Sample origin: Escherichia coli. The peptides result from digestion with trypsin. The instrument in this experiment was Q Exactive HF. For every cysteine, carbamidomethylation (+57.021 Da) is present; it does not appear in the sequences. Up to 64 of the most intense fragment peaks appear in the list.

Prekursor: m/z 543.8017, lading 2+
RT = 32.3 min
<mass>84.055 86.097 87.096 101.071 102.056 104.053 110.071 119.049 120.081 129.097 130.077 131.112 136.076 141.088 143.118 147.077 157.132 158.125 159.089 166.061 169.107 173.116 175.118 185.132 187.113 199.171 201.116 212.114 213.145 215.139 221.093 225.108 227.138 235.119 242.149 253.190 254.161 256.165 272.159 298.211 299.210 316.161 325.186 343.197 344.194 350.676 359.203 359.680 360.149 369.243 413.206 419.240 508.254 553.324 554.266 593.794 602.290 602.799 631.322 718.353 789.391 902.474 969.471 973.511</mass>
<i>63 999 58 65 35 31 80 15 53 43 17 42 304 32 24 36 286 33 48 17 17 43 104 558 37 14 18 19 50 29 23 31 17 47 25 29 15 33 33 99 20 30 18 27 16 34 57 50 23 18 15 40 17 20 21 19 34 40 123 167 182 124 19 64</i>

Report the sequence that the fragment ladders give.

The 2+ precursor at m/z 543.8017 corresponds to a neutral mass of 1085.589 Da.

y ions in order from the C-terminus, measured from water plus a proton (19.018):
y1 175.118: +156.100 = R
y3 419.240: +244.122 = a gap that could be F + P, or L/I + M
y5 631.322: +212.082 = a gap that could be D + P
y6 718.353: +87.031 = S
y7 789.391: +71.038 = A
y8 902.474: +113.083 = L/I
y9 973.511: +71.037 = A
Delta mass, final y ion to intact peptide (MH+): 113.09 = L/I

Reading, N- to C-terminus: LALAS{212.082}{244.122}R (unresolved stretches are given as masses). Leu and Ile weigh the same, so both are written L.

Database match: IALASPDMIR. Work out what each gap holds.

- PD: calculated 212.080, observed 212.082
- MI: calculated 244.125, observed 244.122
Calculated mass 1085.590 Da; observed 1085.589 Da.

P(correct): 99%
Ion assignments:
immonium L/I 86.097
immonium M 104.053
a2+ 157.132
y1+ 175.118
int. ALA 256.165
int. LAS 272.159
b3+ 298.211
y5++ 316.161
int. ALAS 343.197
y6-H2O++ 350.676
y6++ 359.680
y3+ 419.240
y5+ 631.322
y6+ 718.353
y7+ 789.391
y8+ 902.474
y9+ 973.511